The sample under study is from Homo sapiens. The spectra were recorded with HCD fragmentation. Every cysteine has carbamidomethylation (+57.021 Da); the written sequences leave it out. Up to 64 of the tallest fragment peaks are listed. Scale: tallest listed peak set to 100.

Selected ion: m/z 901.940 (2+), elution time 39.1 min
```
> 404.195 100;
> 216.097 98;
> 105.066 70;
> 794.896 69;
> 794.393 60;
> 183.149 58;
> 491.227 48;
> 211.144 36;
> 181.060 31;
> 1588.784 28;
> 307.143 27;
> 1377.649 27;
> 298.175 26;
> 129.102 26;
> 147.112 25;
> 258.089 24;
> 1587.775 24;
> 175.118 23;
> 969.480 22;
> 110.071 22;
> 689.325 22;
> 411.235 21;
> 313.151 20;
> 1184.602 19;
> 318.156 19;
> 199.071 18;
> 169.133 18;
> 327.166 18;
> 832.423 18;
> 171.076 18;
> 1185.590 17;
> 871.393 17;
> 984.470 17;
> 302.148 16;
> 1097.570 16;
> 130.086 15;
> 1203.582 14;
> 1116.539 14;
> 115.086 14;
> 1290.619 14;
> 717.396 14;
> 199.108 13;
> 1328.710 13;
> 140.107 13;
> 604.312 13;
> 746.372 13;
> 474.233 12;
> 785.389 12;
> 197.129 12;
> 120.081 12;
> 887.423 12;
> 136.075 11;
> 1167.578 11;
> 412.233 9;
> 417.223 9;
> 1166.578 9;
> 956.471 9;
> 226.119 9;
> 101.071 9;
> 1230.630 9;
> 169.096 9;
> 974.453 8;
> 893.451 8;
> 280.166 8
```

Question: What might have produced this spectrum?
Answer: SQPLSSSFHDILSPCK
Est. probability: 0.99
Alternative assignments: -

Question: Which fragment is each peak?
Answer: 101.07 is immonium Q | 110.07 is immonium H | 120.08 is immonium F | 129.10 is y1-H2O | 130.09 is y1-NH3 | 147.11 is y1 | 183.15 is PL-CO internal | 199.07 is b2-NH3 | 211.14 is PL internal | 216.10 is b2 | 226.12 is QP internal | 258.09 is PC internal | 280.17 is PLS-H2O internal | 298.18 is PLS internal | 307.14 is y2 | 313.15 is b3 | 404.20 is y3 | 491.23 is y4 | 604.31 is y5 | 689.33 is y12^2 | 717.40 is y6 | 785.39 is y14-H2O^2 | 794.39 is y14^2 | 794.90 is y14^2 isotope | 832.42 is y7 | 969.48 is y8 | 1116.54 is y9 | 1203.58 is y10 | 1290.62 is y11 | 1377.65 is y12 | 1587.78 is y14 | 1588.78 is y14 isotope